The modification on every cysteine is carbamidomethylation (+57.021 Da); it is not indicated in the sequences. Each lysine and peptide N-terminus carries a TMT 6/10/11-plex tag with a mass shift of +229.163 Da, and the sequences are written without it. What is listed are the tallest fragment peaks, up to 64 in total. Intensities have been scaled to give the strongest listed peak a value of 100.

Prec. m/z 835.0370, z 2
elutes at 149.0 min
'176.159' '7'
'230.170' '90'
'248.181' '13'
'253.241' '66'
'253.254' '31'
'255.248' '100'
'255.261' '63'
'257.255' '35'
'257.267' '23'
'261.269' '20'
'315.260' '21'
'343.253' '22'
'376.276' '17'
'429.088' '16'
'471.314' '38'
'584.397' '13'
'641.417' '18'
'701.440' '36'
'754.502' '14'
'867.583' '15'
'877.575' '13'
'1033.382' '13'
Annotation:
y1 376.276
y4 701.440
b1 343.253
b2 471.314
b3 584.397
b4 641.417
b5 754.502
b6 867.583
a1 315.260
intact tag 230.170
Possible peptides:
* IQLGLLTPVEK	confident
Chemical formula: C72[13C]8H139N15[15N]2O20; Calculated mass: 1668.0591 Da; Precursor error: +0.2 ppm; Intensity explained: 42%; Stretches of unproven order: P8-E10

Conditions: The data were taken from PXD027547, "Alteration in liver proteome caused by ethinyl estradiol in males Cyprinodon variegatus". The sample originates from Cyprinodon variegatus. Sample conditions: run type: fraction series; material: liver; sex: male; TMT mix: 5 ethinyl estradiol 100 ng/L pools and 5 solvent control (DMSO) pools; time: 7 days exposure. Digested with trypsin. The spectra were recorded on LTQ Orbitrap Elite.